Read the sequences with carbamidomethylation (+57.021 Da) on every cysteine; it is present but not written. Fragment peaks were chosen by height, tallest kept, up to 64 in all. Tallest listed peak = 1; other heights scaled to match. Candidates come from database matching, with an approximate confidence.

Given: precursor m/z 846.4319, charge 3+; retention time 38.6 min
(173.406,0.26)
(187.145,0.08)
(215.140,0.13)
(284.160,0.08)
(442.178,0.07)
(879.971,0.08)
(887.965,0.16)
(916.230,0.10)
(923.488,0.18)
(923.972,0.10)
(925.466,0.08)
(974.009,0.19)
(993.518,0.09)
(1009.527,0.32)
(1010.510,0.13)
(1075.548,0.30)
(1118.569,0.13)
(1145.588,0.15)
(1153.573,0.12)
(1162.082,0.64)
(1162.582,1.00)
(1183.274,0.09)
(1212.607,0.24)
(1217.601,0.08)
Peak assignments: 879.971 is y16++; 923.488 is y17++; 974.009 is y18++; 1009.527 is y19++; 1118.569 is y21++; 1162.082 is y22++; 1212.607 is y23++; 215.140 is b2; 1153.573 is y22-NH3++; 284.160 is b3-H2O; 1145.588 is b12-H2O; 187.145 is a2; 1162.582 is y22++ 13C
Match: LTSSMATSLTGLKSDTFTAYLNSK - 90%
Modifications: none; Molecular formula: C110H181N27O39S; Theoretical neutral mass: 2536.2731 Da; Mass error: +0.3 ppm; Source protein: Lipoprotein (FEAC_11280, A0A0D8FV87); Location: 163-186; Species: Ferrimicrobium acidiphilum; Residues whose order the peaks leave open: S4-M5, L9-K24

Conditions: Sample: Ferrimicrobium acidiphilum DSM 19497. Sample details: strain: DSM 19497; material: cells. Enzyme: trypsin. Tandem mass spectra were obtained on Orbitrap Fusion by means of HCD fragmentation.